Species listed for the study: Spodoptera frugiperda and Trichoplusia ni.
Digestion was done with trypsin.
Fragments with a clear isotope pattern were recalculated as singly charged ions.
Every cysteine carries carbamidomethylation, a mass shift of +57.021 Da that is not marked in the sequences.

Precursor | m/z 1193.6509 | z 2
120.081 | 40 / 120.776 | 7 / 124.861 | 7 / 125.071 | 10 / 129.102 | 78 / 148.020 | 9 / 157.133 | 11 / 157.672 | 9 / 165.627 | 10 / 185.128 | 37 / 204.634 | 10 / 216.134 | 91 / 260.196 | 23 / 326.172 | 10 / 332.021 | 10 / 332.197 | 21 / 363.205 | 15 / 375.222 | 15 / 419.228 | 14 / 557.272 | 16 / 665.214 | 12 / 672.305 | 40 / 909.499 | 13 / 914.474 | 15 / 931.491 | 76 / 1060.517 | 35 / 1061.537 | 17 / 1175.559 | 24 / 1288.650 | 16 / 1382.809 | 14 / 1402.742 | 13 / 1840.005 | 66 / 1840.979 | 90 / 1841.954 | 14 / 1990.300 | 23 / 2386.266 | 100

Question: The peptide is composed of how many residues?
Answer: Residues: 21.

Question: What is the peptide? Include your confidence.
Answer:
1. ALFSKPDLLLLDEPTNMLDIK (prob. 99%)

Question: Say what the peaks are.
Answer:
ion	m/z
y2	260.196
y3	375.222
y8	931.491
y10	1175.559
y11	1288.650
b2	185.128
b3	332.197
b4	419.228
y1-H2O	129.102
y8-NH3	914.474
a2	157.133
PDL internal	326.172
PTNML internal	557.272
PTNMLD internal	672.305
F immonium	120.081

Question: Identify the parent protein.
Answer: ATP-binding cassette sub-family F member 3 (LOC118267339, A0A9R0D1U9, Spodoptera frugiperda), residues 339 to 359; it is shared, with other genes numbering 2.

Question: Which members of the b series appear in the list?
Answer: b2, b3 and b4.

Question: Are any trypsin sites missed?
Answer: Count: 0.